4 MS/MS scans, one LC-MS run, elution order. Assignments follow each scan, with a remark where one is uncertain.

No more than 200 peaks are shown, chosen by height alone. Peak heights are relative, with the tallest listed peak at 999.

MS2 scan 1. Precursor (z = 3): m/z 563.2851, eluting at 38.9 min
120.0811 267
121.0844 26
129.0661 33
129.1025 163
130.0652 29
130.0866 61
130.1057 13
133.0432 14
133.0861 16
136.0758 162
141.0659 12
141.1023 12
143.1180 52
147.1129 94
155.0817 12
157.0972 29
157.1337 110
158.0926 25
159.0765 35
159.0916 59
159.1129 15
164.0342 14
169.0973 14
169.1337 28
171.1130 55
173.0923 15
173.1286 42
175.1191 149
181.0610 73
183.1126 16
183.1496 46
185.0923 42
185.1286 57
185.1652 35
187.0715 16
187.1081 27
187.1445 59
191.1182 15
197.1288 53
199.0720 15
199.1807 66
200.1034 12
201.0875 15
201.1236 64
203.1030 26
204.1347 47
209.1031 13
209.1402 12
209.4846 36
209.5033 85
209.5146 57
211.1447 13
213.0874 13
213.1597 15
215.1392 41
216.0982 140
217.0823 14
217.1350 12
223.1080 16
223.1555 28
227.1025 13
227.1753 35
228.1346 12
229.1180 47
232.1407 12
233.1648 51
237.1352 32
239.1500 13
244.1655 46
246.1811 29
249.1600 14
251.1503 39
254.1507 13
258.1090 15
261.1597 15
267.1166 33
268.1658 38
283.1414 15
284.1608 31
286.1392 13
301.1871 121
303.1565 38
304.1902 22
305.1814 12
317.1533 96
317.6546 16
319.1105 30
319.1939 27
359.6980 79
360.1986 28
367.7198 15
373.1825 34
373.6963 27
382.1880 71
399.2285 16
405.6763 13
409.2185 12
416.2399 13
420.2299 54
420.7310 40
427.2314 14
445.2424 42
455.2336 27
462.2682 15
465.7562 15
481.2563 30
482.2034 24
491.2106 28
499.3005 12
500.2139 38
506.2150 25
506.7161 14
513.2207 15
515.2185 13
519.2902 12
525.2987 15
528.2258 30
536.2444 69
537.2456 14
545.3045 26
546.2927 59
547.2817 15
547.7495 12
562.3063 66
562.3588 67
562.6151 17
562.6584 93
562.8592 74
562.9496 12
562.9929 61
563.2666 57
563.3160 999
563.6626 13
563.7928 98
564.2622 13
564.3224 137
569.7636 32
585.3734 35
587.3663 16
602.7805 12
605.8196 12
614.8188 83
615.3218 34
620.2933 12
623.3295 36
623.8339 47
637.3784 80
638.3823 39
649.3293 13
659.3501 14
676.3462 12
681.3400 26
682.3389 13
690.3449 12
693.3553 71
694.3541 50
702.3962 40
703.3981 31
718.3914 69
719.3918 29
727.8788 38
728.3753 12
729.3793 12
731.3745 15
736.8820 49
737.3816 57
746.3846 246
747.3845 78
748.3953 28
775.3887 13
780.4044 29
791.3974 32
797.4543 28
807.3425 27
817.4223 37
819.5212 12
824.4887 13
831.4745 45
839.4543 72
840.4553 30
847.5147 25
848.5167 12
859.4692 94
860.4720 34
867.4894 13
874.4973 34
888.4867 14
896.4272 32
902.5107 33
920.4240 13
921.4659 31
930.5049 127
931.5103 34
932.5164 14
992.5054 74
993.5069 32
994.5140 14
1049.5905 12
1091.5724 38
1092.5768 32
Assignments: 147.1129 (y1+ +K), 204.1347 (y2+ +G), 301.1871 (y3+ +P), 445.2424 (y5+ +GS), 546.2927 (y6+ +T), 693.3553 (y7+ +F), 921.4659 (y9+ +EV), 992.5054 (y10+ +A), 1091.5724 (y11+ +V), 614.8188 (y12++ +H), 736.8820 (y14++ +PF), 216.0982 (b2+ +SQ), 896.4272 (b8+), 129.1025 (y1-H2O+), 130.0866 (y1-NH3+), 187.1081 (y2-NH3+), 284.1608 (y3-NH3+), 427.2314 (y5-H2O+), 605.8196 (y12-H2O++), 727.8788 (y14-H2O++), 199.0720 (b2-NH3+), 382.1880 (int PFH), 481.2563 (int PFHV), 681.3400 (int PFHVAE), 120.0811 (immonium F), 121.0844 (immonium F isotope), 130.1057 (y1-H2O+ isotope), 615.3218 (y12++ isotope), 682.3389 (int PFHVAE isotope), 694.3541 (y7+ isotope), 728.3753 (y14-H2O++ isotope), 737.3816 (y14++ isotope), 993.5069 (y10+ isotope), 994.5140 (y10+ 2nd isotope), 1092.5768 (y11+ isotope)
Putative peptide: SQPFHVAEVFTGSPGK [99%]
Formula: C77H114N20O23
Bond coverage: 12 of 15
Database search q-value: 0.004
Protein match: ATP synthase subunit beta (atpD, Q0K5M7)
Position in protein: 408-423
Observed mass: 1686.833 Da

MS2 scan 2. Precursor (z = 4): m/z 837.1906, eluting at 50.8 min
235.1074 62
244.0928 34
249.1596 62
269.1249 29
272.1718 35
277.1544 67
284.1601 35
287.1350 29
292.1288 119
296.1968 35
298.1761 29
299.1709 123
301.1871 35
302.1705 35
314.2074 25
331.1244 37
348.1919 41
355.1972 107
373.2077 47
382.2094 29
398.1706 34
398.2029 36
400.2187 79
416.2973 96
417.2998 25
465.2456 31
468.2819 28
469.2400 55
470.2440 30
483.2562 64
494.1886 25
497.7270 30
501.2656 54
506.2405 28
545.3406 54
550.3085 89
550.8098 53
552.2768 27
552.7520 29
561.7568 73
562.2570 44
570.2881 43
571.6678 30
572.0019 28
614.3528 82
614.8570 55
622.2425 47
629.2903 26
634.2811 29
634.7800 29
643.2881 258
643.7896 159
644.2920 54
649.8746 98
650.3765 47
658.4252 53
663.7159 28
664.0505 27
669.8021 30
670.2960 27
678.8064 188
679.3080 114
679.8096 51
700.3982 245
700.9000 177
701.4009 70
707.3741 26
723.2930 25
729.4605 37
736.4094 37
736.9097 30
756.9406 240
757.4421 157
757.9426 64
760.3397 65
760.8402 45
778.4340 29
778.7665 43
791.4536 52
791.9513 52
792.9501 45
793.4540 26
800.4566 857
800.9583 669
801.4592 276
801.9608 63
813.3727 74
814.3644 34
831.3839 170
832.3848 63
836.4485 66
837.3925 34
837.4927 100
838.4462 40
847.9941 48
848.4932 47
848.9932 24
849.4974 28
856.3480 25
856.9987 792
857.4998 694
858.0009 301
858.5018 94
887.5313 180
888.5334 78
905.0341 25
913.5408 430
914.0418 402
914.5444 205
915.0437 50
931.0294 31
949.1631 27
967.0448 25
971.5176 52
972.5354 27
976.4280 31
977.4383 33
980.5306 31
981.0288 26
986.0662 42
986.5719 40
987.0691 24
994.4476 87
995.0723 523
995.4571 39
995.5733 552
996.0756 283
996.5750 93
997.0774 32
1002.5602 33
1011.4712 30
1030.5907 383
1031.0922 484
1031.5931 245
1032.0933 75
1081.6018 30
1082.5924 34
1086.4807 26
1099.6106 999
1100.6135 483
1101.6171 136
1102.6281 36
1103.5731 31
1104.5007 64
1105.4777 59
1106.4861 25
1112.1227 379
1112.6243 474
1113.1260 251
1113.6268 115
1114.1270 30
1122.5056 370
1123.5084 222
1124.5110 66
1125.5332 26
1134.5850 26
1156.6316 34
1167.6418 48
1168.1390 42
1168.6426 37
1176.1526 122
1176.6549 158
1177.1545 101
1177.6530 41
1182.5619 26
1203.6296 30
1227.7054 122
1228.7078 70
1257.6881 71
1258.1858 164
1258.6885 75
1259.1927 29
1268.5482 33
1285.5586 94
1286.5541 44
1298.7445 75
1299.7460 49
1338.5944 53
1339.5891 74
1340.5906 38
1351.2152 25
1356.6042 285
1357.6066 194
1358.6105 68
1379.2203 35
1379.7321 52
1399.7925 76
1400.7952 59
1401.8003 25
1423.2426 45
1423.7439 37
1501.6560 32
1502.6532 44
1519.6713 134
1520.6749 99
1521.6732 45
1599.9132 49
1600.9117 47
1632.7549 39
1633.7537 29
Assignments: 416.2973 (y3+ +LRK), 545.3406 (y4+ +E), 658.4252 (y5+ +L), 729.4605 (y6+ +A), 887.5313 (y8+ +GT), 1002.5602 (y9+ +D), 1099.6106 (y10+ +P), 550.3085 (y10++), 1227.7054 (y11+ +K), 614.3528 (y11++), 1298.7445 (y12+ +A), 649.8746 (y12++), 1399.7925 (y13+ +T), 700.3982 (y13++), 756.9406 (y14++ +L), 1599.9132 (y15+ +S), 800.4566 (y15++), 856.9987 (y16++ +I), 571.6678 (y16+++), 913.5408 (y17++ +L), 995.0723 (y18++ +Y), 663.7159 (y18+++), 1030.5907 (y19++ +A), 1112.1227 (y20++ +Y), 1176.1526 (y21++ +Q), 1257.6881 (y22++ +Y), 1379.2203 (y25++ +GGE), 299.1709 (b3+ +IGQ), 400.2187 (b4+ +T), 501.2656 (b5+ +T), 831.3839 (b9+), 994.4476 (b10+ +Y), 1122.5056 (b11+ +Q), 1285.5586 (b12+ +Y), 1356.6042 (b13+ +A), 1519.6713 (b14+ +Y), 1632.7549 (b15+ +L), 1081.6018 (y10-H2O+), 1082.5924 (y10-NH3+), 791.4536 (y15-H2O++), 847.9941 (y16-H2O++), 905.0341 (y17-NH3++), 986.0662 (y18-H2O++), 1167.6418 (y21-NH3++), 382.2094 (b4-H2O+), 483.2562 (b5-H2O+), 570.2881 (b6-H2O+), 813.3727 (b9-H2O+), 814.3644 (b9-NH3+), 976.4280 (b10-H2O+), 1104.5007 (b11-H2O+), 1105.4777 (b11-NH3+), 1268.5482 (b12-NH3+), 1338.5944 (b13-H2O+), 1339.5891 (b13-NH3+), 1501.6560 (b14-H2O+), 1502.6532 (b14-NH3+), 235.1074 (int YA), 244.0928 (int GGE), 249.1596 (int YL-CO), 269.1249 (int GQT-H2O), 277.1544 (int YL), 284.1601 (int SLT-H2O), 287.1350 (int GQT), 292.1288 (int YQ), 296.1968 (int LIS-H2O), 301.1871 (int TAK), 302.1705 (int SLT), 314.2074 (int LIS), 331.1244 (int SGGE), 348.1919 (int AYL), 373.2077 (int SLTA), 398.1706 (int YAY), 398.2029 (int KPDG), 417.2998 (y3+ isotope), 550.8098 (y10++ isotope), 572.0019 (y16+++ isotope), 614.8570 (y11++ isotope), 650.3765 (y12++ isotope), 664.0505 (y18+++ isotope), 700.9000 (y13++ isotope), 701.4009 (y13++ 2nd isotope), 757.4421 (y14++ isotope), 757.9426 (y14++ 2nd isotope), 791.9513 (y15-H2O++ isotope), 800.9583 (y15++ isotope), 801.4592 (y15++ 2nd isotope), 801.9608 (y15++ 3rd isotope), 832.3848 (b9+ isotope), 848.4932 (y16-H2O++ isotope), 848.9932 (y16-H2O++ 2nd isotope), 849.4974 (y16-H2O++ 3rd isotope), 857.4998 (y16++ isotope), 858.0009 (y16++ 2nd isotope), 858.5018 (y16++ 3rd isotope), 888.5334 (y8+ isotope), 914.0418 (y17++ isotope), 914.5444 (y17++ 2nd isotope), 915.0437 (y17++ 3rd isotope), 977.4383 (b10-H2O+ isotope), 986.5719 (y18-H2O++ isotope), 987.0691 (y18-H2O++ 2nd isotope), 995.4571 (b10+ isotope), 995.5733 (y18++ isotope), 996.0756 (y18++ 2nd isotope), 996.5750 (y18++ 3rd isotope), 1031.0922 (y19++ isotope), 1031.5931 (y19++ 2nd isotope), 1032.0933 (y19++ 3rd isotope), 1100.6135 (y10+ isotope), 1101.6171 (y10+ 2nd isotope), 1102.6281 (y10+ 3rd isotope), 1106.4861 (b11-NH3+ isotope), 1112.6243 (y20++ isotope), 1113.1260 (y20++ 2nd isotope), 1113.6268 (y20++ 3rd isotope), 1123.5084 (b11+ isotope), 1124.5110 (b11+ 2nd isotope), 1168.1390 (y21-NH3++ isotope), 1168.6426 (y21-NH3++ 2nd isotope), 1176.6549 (y21++ isotope), 1177.1545 (y21++ 2nd isotope), 1177.6530 (y21++ 3rd isotope), 1228.7078 (y11+ isotope), 1258.1858 (y22++ isotope), 1258.6885 (y22++ 2nd isotope), 1259.1927 (y22++ 3rd isotope), 1286.5541 (b12+ isotope), 1299.7460 (y12+ isotope), 1340.5906 (b13-NH3+ isotope), 1357.6066 (b13+ isotope), 1358.6105 (b13+ 2nd isotope), 1379.7321 (y25++ isotope), 1400.7952 (y13+ isotope), 1401.8003 (y13+ 2nd isotope), 1520.6749 (b14+ isotope), 1521.6732 (b14+ 2nd isotope), 1600.9117 (y15+ isotope), 1633.7537 (b15+ isotope)
Putative peptide: IGQTTSGGEYQYAYLISLTAKPDGTALELRK selected as M+1 [99%]
Formula: C149H238N38O49
Bond coverage: 23 of 30
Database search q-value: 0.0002
Observed mass: 3344.733 Da (M+1 peak)

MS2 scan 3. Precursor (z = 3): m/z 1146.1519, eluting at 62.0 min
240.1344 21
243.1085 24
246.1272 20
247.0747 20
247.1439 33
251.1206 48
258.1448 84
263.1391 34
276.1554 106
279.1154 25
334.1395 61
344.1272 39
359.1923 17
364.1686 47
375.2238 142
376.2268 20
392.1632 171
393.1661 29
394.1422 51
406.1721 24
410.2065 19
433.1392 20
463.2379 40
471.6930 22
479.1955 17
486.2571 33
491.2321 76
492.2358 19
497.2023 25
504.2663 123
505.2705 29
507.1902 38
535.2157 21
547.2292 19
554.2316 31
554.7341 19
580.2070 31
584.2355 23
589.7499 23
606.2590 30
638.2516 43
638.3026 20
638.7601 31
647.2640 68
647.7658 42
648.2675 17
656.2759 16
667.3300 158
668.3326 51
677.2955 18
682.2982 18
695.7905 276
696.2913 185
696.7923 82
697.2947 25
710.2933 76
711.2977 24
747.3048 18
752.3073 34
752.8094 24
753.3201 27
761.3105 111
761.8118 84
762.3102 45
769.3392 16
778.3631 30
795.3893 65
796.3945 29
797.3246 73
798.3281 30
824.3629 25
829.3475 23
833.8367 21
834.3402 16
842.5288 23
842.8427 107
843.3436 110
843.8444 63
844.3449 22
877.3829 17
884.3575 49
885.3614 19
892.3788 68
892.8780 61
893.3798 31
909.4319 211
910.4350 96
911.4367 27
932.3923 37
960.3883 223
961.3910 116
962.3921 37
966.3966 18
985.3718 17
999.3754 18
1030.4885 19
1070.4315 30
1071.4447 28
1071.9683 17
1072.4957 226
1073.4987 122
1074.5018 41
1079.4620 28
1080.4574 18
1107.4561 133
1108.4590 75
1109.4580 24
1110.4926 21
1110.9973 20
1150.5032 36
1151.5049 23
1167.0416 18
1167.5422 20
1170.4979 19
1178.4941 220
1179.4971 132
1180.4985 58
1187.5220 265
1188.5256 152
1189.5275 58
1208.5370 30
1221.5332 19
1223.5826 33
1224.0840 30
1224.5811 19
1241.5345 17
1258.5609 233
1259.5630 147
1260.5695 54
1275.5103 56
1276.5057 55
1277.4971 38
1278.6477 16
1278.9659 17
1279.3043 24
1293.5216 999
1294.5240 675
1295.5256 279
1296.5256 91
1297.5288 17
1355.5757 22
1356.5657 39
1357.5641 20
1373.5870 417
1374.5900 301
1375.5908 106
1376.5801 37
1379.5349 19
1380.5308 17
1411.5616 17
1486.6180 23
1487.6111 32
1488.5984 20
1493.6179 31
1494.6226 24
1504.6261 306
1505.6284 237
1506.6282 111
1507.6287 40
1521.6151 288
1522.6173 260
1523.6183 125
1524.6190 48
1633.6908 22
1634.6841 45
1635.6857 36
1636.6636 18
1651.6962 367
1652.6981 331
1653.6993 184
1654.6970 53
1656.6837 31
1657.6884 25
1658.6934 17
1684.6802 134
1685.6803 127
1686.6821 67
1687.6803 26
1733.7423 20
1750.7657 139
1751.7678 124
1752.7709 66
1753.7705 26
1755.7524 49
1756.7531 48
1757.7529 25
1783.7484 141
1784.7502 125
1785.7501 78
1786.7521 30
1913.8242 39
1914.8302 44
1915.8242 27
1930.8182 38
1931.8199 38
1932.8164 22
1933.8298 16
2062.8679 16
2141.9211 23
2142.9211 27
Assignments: 276.1554 (y2+ +EK), 375.2238 (y3+ +V), 504.2663 (y4+ +E), 667.3300 (y5+ +Y), 795.3893 (y6+ +Q), 909.4319 (y7+ +N), 1072.4957 (y8+ +Y), 1187.5220 (y9+ +D), 1258.5609 (y10+ +A), 1373.5870 (y11+ +D), 1504.6261 (y12+ +M), 1651.6962 (y13+ +F), 1750.7657 (y14+ +V), 1913.8242 (y15+ +Y), 2141.9211 (y17+ +PM), 547.2292 (b4+), 710.2933 (b5+ +Y), 797.3246 (b6+ +S), 960.3883 (b7+ +Y), 1107.4561 (b8+ +F), 554.2316 (b8++), 1178.4941 (b9+ +A), 589.7499 (b9++), 1293.5216 (b10+ +D), 647.2640 (b10++), 695.7905 (b11++ +P), 1521.6151 (b12+ +M), 761.3105 (b12++), 1684.6802 (b13+ +Y), 842.8427 (b13++), 1783.7484 (b14+ +V), 892.3788 (b14++), 1930.8182 (b15+ +F), 258.1448 (y2-H2O+), 486.2571 (y4-H2O+), 778.3631 (y6-NH3+), 1170.4979 (y9-NH3+), 1241.5345 (y10-NH3+), 1355.5757 (y11-H2O+), 1356.5657 (y11-NH3+), 1486.6180 (y12-H2O+), 1487.6111 (y12-NH3+), 1633.6908 (y13-H2O+), 1733.7423 (y14-NH3+), 471.6930 (b7-H2O++), 1275.5103 (b10-H2O+), 752.3073 (b12-H2O++), 833.8367 (b13-H2O++), 682.2982 (a5+), 932.3923 (a7+), 1079.4620 (a8+), 1150.5032 (a9+), 1493.6179 (a12+), 1656.6837 (a13+), 1755.7524 (a14+), 243.1085 (int NQ), 247.0747 (int MD), 247.1439 (int VF), 251.1206 (int FM-CO), 263.1391 (int YV), 279.1154 (int FM), 334.1395 (int FAD), 344.1272 (int DPM), 392.1632 (int PMY), 394.1422 (int FMD), 406.1721 (int YNQ), 410.2065 (int YVF), 433.1392 (int MDAD), 491.2321 (int PMYV), 497.2023 (int YFAD), 507.1902 (int DPMY), 535.2157 (int NQYE), 638.3026 (int PMYVF), 769.3392 (int PMYVFM), 376.2268 (y3+ isotope), 393.1661 (int PMY isotope), 492.2358 (int PMYV isotope), 505.2705 (y4+ isotope), 554.7341 (b8++ isotope), 647.7658 (b10++ isotope), 648.2675 (b10++ 2nd isotope), 668.3326 (y5+ isotope), 696.2913 (b11++ isotope), 696.7923 (b11++ 2nd isotope), 697.2947 (b11++ 3rd isotope), 711.2977 (b5+ isotope), 752.8094 (b12-H2O++ isotope), 761.8118 (b12++ isotope), 762.3102 (b12++ 2nd isotope), 796.3945 (y6+ isotope), 798.3281 (b6+ isotope), 834.3402 (b13-H2O++ isotope), 843.3436 (b13++ isotope), 843.8444 (b13++ 2nd isotope), 844.3449 (b13++ 3rd isotope), 892.8780 (b14++ isotope), 893.3798 (b14++ 2nd isotope), 910.4350 (y7+ isotope), 911.4367 (y7+ 2nd isotope), 961.3910 (b7+ isotope), 962.3921 (b7+ 2nd isotope), 1073.4987 (y8+ isotope), 1074.5018 (y8+ 2nd isotope), 1080.4574 (a8+ isotope), 1108.4590 (b8+ isotope), 1109.4580 (b8+ 2nd isotope), 1151.5049 (a9+ isotope), 1179.4971 (b9+ isotope), 1180.4985 (b9+ 2nd isotope), 1188.5256 (y9+ isotope), 1189.5275 (y9+ 2nd isotope), 1259.5630 (y10+ isotope), 1260.5695 (y10+ 2nd isotope), 1276.5057 (b10-H2O+ isotope), 1294.5240 (b10+ isotope), 1295.5256 (b10+ 2nd isotope), 1296.5256 (b10+ 3rd isotope), 1357.5641 (y11-NH3+ isotope), 1374.5900 (y11+ isotope), 1375.5908 (y11+ 2nd isotope), 1494.6226 (a12+ isotope), 1505.6284 (y12+ isotope), 1506.6282 (y12+ 2nd isotope), 1507.6287 (y12+ 3rd isotope), 1522.6173 (b12+ isotope), 1523.6183 (b12+ 2nd isotope), 1524.6190 (b12+ 3rd isotope), 1634.6841 (y13-H2O+ isotope), 1635.6857 (y13-H2O+ 2nd isotope), 1652.6981 (y13+ isotope), 1653.6993 (y13+ 2nd isotope), 1654.6970 (y13+ 3rd isotope), 1657.6884 (a13+ isotope), 1658.6934 (a13+ 2nd isotope), 1685.6803 (b13+ isotope), 1686.6821 (b13+ 2nd isotope), 1687.6803 (b13+ 3rd isotope), 1751.7678 (y14+ isotope), 1752.7709 (y14+ 2nd isotope), 1753.7705 (y14+ 3rd isotope), 1756.7531 (a14+ isotope), 1757.7529 (a14+ 2nd isotope), 1784.7502 (b14+ isotope), 1785.7501 (b14+ 2nd isotope), 1786.7521 (b14+ 3rd isotope), 1914.8302 (y15+ isotope), 1915.8242 (y15+ 2nd isotope), 1931.8199 (b15+ isotope), 1932.8164 (b15+ 2nd isotope), 1933.8298 (b15+ 3rd isotope), 2142.9211 (y17+ isotope)
Putative peptide: REC(cam)TYSYFADPMYVFMDADYNQYEVEK selected as M+2 [99%]
Formula: C154H212N34O50S3
Bond coverage: 22 of 26
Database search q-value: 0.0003
Protein match: Elongation factor P (efp, Q0K8N9)
Position in protein: 68-94
Observed mass: 3435.434 Da (M+2 peak)

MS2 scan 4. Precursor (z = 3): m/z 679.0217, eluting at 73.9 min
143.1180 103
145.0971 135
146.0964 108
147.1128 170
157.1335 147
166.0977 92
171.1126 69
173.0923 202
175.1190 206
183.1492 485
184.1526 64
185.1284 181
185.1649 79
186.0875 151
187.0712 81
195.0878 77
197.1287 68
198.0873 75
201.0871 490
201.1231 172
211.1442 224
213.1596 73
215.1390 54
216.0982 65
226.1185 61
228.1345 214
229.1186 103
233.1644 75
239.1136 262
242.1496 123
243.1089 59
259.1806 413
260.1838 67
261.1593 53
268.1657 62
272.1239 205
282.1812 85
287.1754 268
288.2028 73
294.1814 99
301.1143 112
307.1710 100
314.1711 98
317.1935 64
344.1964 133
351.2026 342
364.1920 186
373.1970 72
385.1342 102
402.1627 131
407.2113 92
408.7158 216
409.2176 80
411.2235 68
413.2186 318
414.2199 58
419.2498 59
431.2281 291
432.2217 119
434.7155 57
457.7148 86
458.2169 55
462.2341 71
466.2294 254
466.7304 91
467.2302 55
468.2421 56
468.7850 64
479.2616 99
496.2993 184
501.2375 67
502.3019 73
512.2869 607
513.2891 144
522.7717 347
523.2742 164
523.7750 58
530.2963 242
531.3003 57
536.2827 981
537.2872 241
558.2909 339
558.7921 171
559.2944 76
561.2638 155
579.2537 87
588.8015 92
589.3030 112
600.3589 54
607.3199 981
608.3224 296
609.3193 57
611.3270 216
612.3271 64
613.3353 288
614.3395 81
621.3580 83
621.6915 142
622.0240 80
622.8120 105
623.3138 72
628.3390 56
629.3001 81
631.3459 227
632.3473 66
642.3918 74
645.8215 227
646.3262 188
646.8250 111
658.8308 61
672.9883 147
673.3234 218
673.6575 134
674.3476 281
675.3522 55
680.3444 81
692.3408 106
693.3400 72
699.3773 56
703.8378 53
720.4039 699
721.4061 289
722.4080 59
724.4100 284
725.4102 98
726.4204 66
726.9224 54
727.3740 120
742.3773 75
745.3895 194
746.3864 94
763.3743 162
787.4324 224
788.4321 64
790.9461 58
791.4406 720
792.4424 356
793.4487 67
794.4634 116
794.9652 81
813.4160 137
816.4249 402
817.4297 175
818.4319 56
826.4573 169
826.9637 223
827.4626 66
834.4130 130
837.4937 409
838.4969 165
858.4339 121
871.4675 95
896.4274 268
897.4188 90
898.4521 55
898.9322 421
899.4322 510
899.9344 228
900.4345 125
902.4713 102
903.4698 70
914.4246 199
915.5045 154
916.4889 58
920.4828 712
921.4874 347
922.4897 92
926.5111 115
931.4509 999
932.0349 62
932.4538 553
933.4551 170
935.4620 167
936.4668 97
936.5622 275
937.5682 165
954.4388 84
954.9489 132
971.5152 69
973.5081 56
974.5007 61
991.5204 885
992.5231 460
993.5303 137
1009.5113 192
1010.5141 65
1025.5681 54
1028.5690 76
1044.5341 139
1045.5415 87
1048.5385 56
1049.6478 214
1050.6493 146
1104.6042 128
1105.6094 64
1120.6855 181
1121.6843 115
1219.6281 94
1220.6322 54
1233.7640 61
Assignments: 147.1128 (y1+ +K), 294.1814 (y2+ +F), 351.2026 (y3+ +G), 479.2616 (y4+ +Q), 536.2827 (y5+ +G), 607.3199 (y6+ +A), 720.4039 (y7+ +L), 791.4406 (y8+ +A), 920.4828 (y9+ +E), 991.5204 (y10+ +A), 1104.6042 (y11+ +I), 1219.6281 (y12+ +D), 287.1754 (b2+ +(+26)-LF), 344.1964 (b3+ +G), 431.2281 (b4+ +S), 530.2963 (b5+ +V), 631.3459 (b6+ +T), 745.3895 (b7+ +N), 816.4249 (b8+ +A), 931.4509 (b9+ +D), 1044.5341 (b10+ +I), 462.2341 (y4-NH3+), 902.4713 (y9-H2O+), 973.5081 (y10-H2O+), 974.5007 (y10-NH3+), 413.2186 (b4-H2O+), 512.2869 (b5-H2O+), 613.3353 (b6-H2O+), 727.3740 (b7-H2O+), 914.4246 (b9-NH3+), 259.1806 (a2+), 502.3019 (a5+), 788.4321 (a8+), 157.1335 (int IA-CO), 173.0923 (int AE-CO), 185.1284 (int IA), 186.0875 (int NA), 187.0712 (int AD), 198.0873 (int TN-H2O), 201.0871 (int AE), 201.1231 (int VT), 216.0982 (int TN), 229.1186 (int DI), 242.1496 (int LAG), 243.1089 (int GQG), 272.1239 (int AEA), 301.1143 (int NAD), 314.1711 (int IAE), 402.1627 (int TNAD), 260.1838 (a2+ isotope), 414.2199 (b4-H2O+ isotope), 513.2891 (b5-H2O+ isotope), 531.3003 (b5+ isotope), 537.2872 (y5+ isotope), 608.3224 (y6+ isotope), 614.3395 (b6-H2O+ isotope), 632.3473 (b6+ isotope), 721.4061 (y7+ isotope), 722.4080 (y7+ 2nd isotope), 746.3864 (b7+ isotope), 792.4424 (y8+ isotope), 793.4487 (y8+ 2nd isotope), 817.4297 (b8+ isotope), 818.4319 (b8+ 2nd isotope), 903.4698 (y9-H2O+ isotope), 921.4874 (y9+ isotope), 922.4897 (y9+ 2nd isotope), 932.4538 (b9+ isotope), 933.4551 (b9+ 2nd isotope), 992.5231 (y10+ isotope), 993.5303 (y10+ 2nd isotope), 1045.5415 (b10+ isotope), 1105.6094 (y11+ isotope), 1220.6322 (y12+ isotope)
Putative peptide: (+26)-LFGSVTNADIAEALAGQGFK [40%]; or anything else [60%]
Observed mass: 2034.043 Da

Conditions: Taxonomy: Cupriavidus necator H16. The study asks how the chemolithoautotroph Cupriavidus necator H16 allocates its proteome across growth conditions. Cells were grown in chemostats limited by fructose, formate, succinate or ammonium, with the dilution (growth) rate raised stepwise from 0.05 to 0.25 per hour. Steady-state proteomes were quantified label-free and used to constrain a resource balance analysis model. Recorded for this sample: strain: H16 (DSM 428); genome: GCA_000009285.2; material: whole cells; setting: chemostat steady state; medium: minimal medium, ammonium limitation (fructose carbon source); dilution rate: 0.25 per hour. Protease: trypsin. Acquisition: HCD on Q Exactive HF.